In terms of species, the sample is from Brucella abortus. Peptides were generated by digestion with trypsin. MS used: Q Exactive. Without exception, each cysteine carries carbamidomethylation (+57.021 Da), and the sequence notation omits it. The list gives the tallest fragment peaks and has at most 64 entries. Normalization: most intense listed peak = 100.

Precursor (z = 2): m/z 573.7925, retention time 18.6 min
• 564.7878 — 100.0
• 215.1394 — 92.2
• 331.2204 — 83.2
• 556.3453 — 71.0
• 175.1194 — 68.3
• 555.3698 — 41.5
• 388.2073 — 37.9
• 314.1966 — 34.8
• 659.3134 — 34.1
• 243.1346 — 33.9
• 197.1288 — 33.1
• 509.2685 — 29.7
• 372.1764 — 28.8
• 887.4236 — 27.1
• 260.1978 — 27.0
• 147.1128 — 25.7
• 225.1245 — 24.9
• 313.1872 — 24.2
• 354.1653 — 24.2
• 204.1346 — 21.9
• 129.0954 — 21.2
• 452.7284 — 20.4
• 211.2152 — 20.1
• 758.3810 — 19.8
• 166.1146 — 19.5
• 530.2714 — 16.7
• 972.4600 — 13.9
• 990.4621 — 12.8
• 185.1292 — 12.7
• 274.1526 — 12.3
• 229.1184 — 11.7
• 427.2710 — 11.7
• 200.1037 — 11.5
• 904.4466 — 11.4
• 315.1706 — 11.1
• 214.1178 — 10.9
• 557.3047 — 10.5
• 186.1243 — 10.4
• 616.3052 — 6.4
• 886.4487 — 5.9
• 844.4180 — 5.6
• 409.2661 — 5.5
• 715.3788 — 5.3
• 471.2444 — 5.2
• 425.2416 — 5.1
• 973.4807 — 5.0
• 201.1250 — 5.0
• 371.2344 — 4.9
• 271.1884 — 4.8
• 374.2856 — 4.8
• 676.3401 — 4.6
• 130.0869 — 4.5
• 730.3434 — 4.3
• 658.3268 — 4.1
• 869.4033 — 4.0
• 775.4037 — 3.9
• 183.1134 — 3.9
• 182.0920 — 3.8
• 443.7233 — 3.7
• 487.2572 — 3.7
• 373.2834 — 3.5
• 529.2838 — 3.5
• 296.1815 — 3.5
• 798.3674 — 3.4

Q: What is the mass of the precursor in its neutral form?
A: By the relation M = (m/z − 1.00728) × 2, M is 1145.570 Da.

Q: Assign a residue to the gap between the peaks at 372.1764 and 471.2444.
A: The gap comes to 99.0680. The residue that fits is valine (V), residue mass 99.0684.

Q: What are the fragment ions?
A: y1 (175.1194) | internal EV-CO (201.1250) | a2 (215.1394) | b2-H2O (225.1245) | internal EV (229.1184) | b2 (243.1346) | y4(2+) (274.1526) | y2-NH3 (314.1966) | y2 (331.2204) | b3-H2O (354.1653) | b3 (372.1764) | y6(2+) (388.2073) | y7-H2O(2+) (443.7233) | y7(2+) (452.7284) | b4 (471.2444) | y8(2+) (509.2685) | y4-H2O (529.2838) | y4-NH3 (530.2714) | prec-H2O(2+) (564.7878) | y5-H2O (658.3268) | y5-NH3 (659.3134) | y5 (676.3401) | y6-NH3 (758.3810) | y6 (775.4037) | y7-H2O (886.4487) | y7-NH3 (887.4236) | y7 (904.4466) | b8 (972.4600)

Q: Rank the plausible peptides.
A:
* EIEVETDRR (99%)

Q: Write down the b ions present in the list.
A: b2, b3, b4 and b8.

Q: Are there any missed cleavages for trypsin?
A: Yes, 1: after R8.

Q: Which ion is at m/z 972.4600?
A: m/z 972.4600 corresponds to b8, i.e. the first 8 residues (EIEVETDR), charge 1+.